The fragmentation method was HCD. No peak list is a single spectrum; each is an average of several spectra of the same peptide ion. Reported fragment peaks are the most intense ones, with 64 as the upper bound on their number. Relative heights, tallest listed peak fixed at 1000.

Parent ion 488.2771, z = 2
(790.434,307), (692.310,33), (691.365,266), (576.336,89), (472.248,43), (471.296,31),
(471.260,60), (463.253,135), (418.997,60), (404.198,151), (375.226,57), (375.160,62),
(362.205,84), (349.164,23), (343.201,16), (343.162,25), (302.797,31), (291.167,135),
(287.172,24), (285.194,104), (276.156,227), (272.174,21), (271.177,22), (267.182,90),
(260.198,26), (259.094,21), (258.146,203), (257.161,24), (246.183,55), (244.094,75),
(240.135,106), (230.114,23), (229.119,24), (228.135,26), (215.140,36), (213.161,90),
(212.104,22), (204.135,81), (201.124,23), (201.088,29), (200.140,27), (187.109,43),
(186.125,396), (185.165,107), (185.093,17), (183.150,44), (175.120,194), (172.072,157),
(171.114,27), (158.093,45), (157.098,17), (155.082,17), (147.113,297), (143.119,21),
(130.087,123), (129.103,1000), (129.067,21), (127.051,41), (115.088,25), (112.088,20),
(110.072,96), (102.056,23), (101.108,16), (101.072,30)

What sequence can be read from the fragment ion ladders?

The 2+ precursor at m/z 488.2771 corresponds to a neutral mass of 974.540 Da.

y-ion series, C-terminus onward, starting at 19.018 (water plus a proton):
y1 147.113: +128.095 = K
y2 204.135: +57.022 = G
y3 291.167: +87.032 = S
y4 362.205: +71.038 = A
y5 463.253: +101.048 = T
y6 576.336: +113.083 = L/I
y7 691.365: +115.029 = D
y8 790.434: +99.069 = V
MH+ minus the last y ion: 185.11 = a gap consistent with G + K

b series, read from the N-terminus, starting from a proton (1.007):
b2 186.125: +185.118 = a gap consistent with G + K
b3 285.194: +99.069 = V

From these steps alone: [185.118]VDLTASGK. L stands for leucine or isoleucine, which have the same mass.

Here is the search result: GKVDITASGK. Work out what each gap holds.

- GK: calculated 185.116, observed 185.118
The whole peptide comes to 974.540 Da, against 974.540 measured.

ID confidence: 0.99
Annotated peaks: 129.103 = y1-H2O, 186.125 = b2, 790.434 = y8, 147.113 = y1, 691.365 = y7, 291.167 = y3, 463.253 = y5, 130.087 = y1-NH3, 285.194 = b3, 267.182 = b3-H2O, 576.336 = y6, 362.205 = y4, 204.135 = y2, 187.109 = y2-NH3, 343.201 = b7++, 101.108 = Imm-K